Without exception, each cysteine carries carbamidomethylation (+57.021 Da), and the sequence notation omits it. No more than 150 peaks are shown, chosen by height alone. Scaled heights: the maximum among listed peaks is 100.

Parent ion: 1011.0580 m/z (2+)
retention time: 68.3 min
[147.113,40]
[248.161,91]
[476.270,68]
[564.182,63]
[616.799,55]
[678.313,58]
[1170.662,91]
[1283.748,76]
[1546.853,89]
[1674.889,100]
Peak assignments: y1 +K (147.113); y2 +T (248.161); y4 +EV (476.270); b12 (1170.662); b13 +I (1283.748); b16 +FDE (1674.889)
Peptide: VVDRPGPPVGPVIFDEVTK
Confidence in the match: highly likely
Formula: C93H149N23O27; Monoisotopic mass: 2020.0993 Da; Explained intensity: 64%; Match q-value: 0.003; Specificity: one end was not made by the enzyme; Stretches of unproven order: V1-V12, F14-D15

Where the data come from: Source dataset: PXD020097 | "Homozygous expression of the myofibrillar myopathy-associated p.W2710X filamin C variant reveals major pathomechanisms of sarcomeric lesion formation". Species: Mus musculus. The study examines homozygous knock-in mice carrying the myofibrillar myopathy-associated filamin C p.W2711X truncation to uncover mechanisms of sarcomeric lesion formation. Type I and type II fibers were laser-microdissected from soleus muscle of homozygous and wild-type mice and compared by label-free spectral-counting proteomics. Enzyme used for proteolysis: trypsin. Data were collected on Q Exactive.